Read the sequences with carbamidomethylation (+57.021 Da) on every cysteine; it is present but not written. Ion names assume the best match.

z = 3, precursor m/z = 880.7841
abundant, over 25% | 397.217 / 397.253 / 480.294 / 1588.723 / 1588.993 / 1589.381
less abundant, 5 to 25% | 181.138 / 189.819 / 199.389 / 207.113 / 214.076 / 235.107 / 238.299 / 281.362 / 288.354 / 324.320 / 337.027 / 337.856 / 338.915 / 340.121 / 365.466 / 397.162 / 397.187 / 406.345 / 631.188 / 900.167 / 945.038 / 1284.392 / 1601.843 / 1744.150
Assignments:
m/z 480.294: y4
m/z 235.107: b2
m/z 207.113: a2
Suggested sequence: FSLDAFSDFLNKFEDGLLTPHVK, weak, 60% / anything else, weak, 40%

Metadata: The analysed material came from Schistosoma mansoni. Recorded for this sample: material: esophageal fragment; time: adult, 45 days after mouse infection. The proteins had been digested by trypsin.